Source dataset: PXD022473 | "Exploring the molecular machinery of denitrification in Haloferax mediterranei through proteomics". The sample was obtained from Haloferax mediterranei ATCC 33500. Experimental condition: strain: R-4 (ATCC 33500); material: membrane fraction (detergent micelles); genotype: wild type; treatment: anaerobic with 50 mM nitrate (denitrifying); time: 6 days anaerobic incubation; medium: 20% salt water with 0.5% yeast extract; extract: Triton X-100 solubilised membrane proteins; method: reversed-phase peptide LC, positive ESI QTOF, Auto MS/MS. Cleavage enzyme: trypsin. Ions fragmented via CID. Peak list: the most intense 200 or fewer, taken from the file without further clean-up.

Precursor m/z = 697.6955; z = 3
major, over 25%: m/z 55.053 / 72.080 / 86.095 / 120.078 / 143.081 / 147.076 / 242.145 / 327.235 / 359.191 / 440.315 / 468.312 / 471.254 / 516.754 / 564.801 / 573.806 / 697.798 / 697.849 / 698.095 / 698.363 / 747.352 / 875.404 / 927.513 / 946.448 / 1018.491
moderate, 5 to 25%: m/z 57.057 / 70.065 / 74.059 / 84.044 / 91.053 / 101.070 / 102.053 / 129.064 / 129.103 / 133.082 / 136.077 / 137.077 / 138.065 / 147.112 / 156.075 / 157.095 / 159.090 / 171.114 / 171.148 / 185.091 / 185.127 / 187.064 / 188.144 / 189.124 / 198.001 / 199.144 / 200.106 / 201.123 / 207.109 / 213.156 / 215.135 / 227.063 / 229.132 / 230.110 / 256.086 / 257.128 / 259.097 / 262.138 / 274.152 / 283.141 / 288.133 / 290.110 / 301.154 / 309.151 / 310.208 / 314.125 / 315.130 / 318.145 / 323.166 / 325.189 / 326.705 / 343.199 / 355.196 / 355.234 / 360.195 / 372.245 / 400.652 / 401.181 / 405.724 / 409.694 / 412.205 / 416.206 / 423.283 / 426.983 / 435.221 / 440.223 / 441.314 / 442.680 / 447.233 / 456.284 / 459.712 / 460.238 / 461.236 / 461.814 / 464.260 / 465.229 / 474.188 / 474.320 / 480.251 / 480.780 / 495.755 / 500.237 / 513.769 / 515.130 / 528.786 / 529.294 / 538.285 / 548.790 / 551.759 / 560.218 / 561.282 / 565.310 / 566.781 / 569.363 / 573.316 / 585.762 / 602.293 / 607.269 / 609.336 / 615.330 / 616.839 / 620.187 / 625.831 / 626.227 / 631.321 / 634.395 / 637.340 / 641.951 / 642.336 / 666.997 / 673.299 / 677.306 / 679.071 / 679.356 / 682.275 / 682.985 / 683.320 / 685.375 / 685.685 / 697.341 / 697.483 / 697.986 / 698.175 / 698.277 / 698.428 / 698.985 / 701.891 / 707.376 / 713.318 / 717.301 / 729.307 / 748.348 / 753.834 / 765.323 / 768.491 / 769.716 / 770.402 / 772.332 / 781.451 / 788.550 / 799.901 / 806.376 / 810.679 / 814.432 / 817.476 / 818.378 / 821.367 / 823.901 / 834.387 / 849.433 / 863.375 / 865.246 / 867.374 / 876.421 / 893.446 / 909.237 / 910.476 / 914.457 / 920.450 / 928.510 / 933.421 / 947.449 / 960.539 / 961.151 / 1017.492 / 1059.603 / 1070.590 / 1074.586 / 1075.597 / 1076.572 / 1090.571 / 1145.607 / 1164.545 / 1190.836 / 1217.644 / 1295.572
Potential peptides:
- LAGLLTTQEFAAGAGETTPDK (prob. 0.99)
Modifications: none
Elemental formula: C91H147N23O33
Theoretical neutral mass: 2090.0532 Da
Protein: ABC transporter (HFX_1477, I3R4M5)
Taxon: Haloferax mediterranei
Measured neutral mass: 2090.065 Da
Specificity: one end was not made by the enzyme
Matched peaks: 875.404 is y9 | 86.095 is imm L/I | 242.145 is b3 | 747.352 is y7 | 120.078 is imm F | 946.448 is y10 | 359.191 is y3 | 927.513 is b9 | 327.235 is a4 | 468.312 is b5 | 818.378 is y8 | 569.363 is b6 | 74.059 is y1(2+) | 147.112 is y1 | 185.127 is b2 | 1017.492 is y11 | 928.510 is b9+i | 101.070 is imm Q | 460.238 is y4 | 102.053 is imm E | 1075.597 is b10+i | 673.299 is y6-NH3 | 409.694 is y8(2+) | 561.282 is y5 | 360.195 is y3+i | 70.065 is imm P | 1145.607 is b11 | 1164.545 is y12 | 355.234 is b4 | 1074.586 is b10 | 262.138 is y2 | 315.130 is int. GAGE | 84.044 is imm E-H2O | 947.449 is y10+i | 500.237 is y11-H2O(2+) | 910.476 is b9-NH3 | 781.451 is b8-NH3 | 401.181 is y8-NH3(2+)